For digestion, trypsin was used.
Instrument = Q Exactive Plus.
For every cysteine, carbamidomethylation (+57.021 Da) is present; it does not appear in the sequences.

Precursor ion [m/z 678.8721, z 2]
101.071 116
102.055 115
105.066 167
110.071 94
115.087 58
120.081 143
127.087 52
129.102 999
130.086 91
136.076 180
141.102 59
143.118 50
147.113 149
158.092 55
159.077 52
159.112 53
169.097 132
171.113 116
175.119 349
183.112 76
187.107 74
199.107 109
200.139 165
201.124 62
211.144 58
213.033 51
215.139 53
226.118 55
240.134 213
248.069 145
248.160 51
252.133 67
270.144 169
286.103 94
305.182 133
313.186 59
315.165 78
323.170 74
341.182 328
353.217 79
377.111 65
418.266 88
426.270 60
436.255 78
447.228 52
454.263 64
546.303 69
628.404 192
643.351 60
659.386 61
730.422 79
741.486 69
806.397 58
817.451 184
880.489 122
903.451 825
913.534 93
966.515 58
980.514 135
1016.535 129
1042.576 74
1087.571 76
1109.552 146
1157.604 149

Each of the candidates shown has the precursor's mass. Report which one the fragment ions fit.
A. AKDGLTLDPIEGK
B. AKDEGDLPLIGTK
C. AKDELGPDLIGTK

Best fit: B
How many b and y ions match? 6 for A, 12 for B and 10 for C.

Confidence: confident
Assignments:
| m/z | ion |
|---|---|
| 147.11 | y1 |
| 248.16 | y2 |
| 305.18 | y3 |
| 418.27 | y4 |
| 628.40 | y6 |
| 741.49 | y7 |
| 913.53 | y9 |
| 1042.58 | y10 |
| 1157.60 | y11 |
| 643.35 | y12++ |
| 200.14 | b2 |
| 315.17 | b3 |
| 129.10 | y1-H2O |
| 130.09 | y1-NH3 |
| 183.11 | b2-NH3 |
| 102.06 | Imm-E |
Looks chimeric with: SCEYSALVNASR [z=2] - y1 175.12, b2 248.07, b3 377.11, y4 447.23, y6 659.39, y7 730.42, y8 817.45, y9 980.51, y10 1109.55